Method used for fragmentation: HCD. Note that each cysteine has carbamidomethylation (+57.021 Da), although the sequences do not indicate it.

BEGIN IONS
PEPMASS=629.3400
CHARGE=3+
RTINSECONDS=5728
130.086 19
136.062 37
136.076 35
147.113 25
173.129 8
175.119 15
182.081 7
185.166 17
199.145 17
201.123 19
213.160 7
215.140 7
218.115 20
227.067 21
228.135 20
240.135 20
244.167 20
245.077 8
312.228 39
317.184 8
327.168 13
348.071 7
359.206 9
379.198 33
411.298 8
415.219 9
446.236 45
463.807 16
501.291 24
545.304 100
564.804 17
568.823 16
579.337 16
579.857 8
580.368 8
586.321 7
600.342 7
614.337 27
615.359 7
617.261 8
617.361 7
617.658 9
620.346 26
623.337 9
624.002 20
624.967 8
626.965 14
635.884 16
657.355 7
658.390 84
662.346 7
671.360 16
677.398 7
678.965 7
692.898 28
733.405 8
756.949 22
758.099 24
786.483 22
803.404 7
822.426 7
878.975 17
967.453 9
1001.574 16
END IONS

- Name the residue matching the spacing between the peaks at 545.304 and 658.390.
  Taking the difference yields 113.086, in agreement with leucine or isoleucine (L/I), residue mass 113.084.

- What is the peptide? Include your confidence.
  {"(ac)-SDEKNLGVSQKLVSPSR": "99%"}

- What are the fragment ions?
  y1 175.119
y3 359.206
y4 446.236
y5 545.304
y6 658.390
y7 786.483
y9 1001.574
y9^2 501.291
y11^2 579.337
y12^2 635.884
y13^2 692.898
y14^2 756.949
y16^2 878.975
y16^3 586.321
b2 245.077
b12^2 671.360
b2-H2O 227.067
b12-H2O^2 662.346
precursor-H2O^3 623.337
int LV-CO 185.166
int LV 213.160
int NL 228.135